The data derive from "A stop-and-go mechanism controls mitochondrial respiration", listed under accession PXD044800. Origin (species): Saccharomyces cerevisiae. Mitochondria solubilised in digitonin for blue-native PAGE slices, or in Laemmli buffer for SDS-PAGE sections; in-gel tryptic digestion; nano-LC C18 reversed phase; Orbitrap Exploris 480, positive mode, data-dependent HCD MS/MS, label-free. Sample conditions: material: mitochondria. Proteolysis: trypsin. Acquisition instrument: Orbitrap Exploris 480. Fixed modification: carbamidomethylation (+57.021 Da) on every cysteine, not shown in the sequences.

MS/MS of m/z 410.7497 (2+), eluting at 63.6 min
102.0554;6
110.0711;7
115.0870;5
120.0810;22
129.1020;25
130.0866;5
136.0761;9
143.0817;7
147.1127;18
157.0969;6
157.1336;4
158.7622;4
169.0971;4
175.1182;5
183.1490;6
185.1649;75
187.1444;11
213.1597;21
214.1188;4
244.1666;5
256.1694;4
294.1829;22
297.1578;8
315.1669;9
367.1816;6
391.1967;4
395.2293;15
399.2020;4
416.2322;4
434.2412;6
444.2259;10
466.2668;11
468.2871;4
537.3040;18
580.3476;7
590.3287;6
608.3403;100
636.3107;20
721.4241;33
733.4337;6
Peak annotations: y1+ +K at 147.1127; y2+ +F at 294.1829; y3+ +T at 395.2293; y4+ +A at 466.2668; y5+ +A at 537.3040; y6+ +A at 608.3403; y7+ +L at 721.4241; b2+ +VL at 213.1597; y1-H2O+ at 129.1020; y1-NH3+ at 130.0866; y6-H2O+ at 590.3287; a2+ at 185.1649; int. AA-CO at 115.0870; int. AA at 143.0817; int. AAA at 214.1188; int. AAAT at 315.1669; int. AATF at 391.1967; immonium F at 120.0810
Assignment: VLAAATFK (very high, 99%)
Calculated monoisotopic mass: 819.4854 Da
Mass error: -0.7 ppm
Organism: Saccharomyces cerevisiae
Measured neutral mass: 819.485 Da
Termini: one end was not made by the enzyme
Order taken from the database: none